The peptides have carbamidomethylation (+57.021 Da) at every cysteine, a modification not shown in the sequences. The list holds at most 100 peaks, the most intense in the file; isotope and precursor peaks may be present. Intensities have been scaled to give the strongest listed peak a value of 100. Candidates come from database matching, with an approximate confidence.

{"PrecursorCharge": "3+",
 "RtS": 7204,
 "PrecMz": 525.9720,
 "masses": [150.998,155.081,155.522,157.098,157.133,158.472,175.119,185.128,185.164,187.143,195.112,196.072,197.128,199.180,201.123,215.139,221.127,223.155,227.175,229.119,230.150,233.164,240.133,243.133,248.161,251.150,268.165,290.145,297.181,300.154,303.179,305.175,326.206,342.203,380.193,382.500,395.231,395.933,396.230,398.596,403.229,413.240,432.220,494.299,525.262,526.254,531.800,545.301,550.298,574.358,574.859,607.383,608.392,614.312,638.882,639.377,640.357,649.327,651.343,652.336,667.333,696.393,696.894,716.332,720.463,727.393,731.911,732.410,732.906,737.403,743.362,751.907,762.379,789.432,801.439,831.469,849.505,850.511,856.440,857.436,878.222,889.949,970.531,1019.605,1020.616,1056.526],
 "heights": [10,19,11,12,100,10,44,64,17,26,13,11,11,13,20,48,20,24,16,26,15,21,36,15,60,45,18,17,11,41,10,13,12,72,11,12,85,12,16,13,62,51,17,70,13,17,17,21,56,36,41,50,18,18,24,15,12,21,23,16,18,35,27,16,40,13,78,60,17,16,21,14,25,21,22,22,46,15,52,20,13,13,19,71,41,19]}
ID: LADEKGIEILVFTK
Confidence: 0.99
Mods: none
Chemical formula: C73H122N16O22
Monoisotopic mass: 1574.8920 Da
Bond coverage: 12 of 13
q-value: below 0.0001
Protein: Lysine--tRNA ligase (lysS, O67258)
Protein positions: 87-100
Protein's organism: Aquifex aeolicus
Peak assignments: a2 157.13; b2 185.13; int. IL-CO 199.18; int. IE-CO 215.14; int. IL 227.18; y2-H2O 230.15; int. IE 243.13; y2 248.16; b3 300.15; y3 395.23; int. GIEI 413.24; y4 494.30; y10++ 574.36; y10++ iso1 574.86; y5 607.38; y5 iso1 608.39; b6 614.31; y11++ 638.88; y12++ 696.39; y12++ iso1 696.89; y6 720.46; b7 727.39; y13++ 731.91; y13++ iso1 732.41; y13++ iso2 732.91; y7 849.51; y7 iso1 850.51; b8 856.44; b8 iso1 857.44; y9 1019.61; y9 iso1 1020.62

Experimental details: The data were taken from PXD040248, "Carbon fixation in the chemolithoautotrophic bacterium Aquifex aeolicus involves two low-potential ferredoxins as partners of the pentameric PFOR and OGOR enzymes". Species sampled: Aquifex aeolicus. For digestion, trypsin was used. Peptides were fragmented with HCD and the spectra were recorded on Q Exactive.